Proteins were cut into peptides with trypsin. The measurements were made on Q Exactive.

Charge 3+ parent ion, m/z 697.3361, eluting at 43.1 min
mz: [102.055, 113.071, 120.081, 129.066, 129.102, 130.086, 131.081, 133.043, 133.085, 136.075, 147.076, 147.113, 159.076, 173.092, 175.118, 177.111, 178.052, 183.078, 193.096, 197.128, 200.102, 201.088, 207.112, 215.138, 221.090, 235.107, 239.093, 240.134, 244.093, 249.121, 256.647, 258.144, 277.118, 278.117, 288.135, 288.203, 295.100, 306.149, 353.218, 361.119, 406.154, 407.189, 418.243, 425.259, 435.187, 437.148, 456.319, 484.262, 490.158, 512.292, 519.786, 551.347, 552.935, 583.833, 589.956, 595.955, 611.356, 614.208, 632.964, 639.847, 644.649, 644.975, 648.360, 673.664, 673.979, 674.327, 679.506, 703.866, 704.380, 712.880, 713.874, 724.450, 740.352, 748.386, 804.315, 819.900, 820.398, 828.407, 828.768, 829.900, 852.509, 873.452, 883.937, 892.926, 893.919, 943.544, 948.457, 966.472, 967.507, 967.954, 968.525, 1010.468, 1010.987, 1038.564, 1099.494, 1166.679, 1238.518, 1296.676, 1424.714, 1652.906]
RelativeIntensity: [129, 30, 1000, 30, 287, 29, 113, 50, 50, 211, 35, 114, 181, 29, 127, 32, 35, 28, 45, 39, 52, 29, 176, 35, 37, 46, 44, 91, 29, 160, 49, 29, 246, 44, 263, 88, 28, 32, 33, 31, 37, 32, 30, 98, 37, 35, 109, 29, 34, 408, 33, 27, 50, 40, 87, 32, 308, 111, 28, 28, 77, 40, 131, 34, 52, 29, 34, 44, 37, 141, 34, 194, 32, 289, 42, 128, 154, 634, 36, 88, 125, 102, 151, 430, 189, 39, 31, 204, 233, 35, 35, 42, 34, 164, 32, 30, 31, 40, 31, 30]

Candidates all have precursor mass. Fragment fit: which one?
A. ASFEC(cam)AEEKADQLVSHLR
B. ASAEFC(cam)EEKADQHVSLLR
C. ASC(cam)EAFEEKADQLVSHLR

A fits best. The number of matched b and y ions is 23 for A, 14 for B and 18 for C.

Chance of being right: 99%
Fragment ions: {"102.06": "imm. E", "120.08": "imm. F", "131.08": "a2", "133.04": "imm. C(cam)", "159.08": "b2", "173.09": "internal AE-CO", "175.12": "y1", "183.08": "internal AE-H2O", "201.09": "internal AE", "207.11": "internal SF-CO", "235.11": "internal SF", "240.13": "internal EK-H2O", "244.09": "internal DQ", "249.12": "internal FE-CO", "256.65": "y4²⁺", "258.14": "internal EK", "277.12": "internal FE", "288.14": "b3-H2O", "288.20": "y2", "306.15": "b3", "361.12": "internal EC(cam)A", "407.19": "a4", "418.24": "y7-NH3²⁺", "425.26": "y3", "435.19": "b4", "437.15": "internal FEC(cam)", "484.26": "y8²⁺", "490.16": "internal EC(cam)AE", "512.29": "y4", "519.79": "y9²⁺", "583.83": "y10²⁺", "611.36": "y5", "639.85": "y11-NH3²⁺", "644.65": "y16³⁺", "648.36": "y11²⁺", "703.87": "y12-H2O²⁺", "712.88": "y12²⁺", "724.45": "y6", "748.39": "y13²⁺", "819.90": "y14-NH3²⁺", "820.40": "y14-NH3²⁺+i", "828.41": "y14²⁺", "852.51": "y7", "883.94": "y15-H2O²⁺", "892.93": "y15²⁺", "966.47": "y16²⁺", "1038.56": "y9", "1166.68": "y10", "1238.52": "b11"}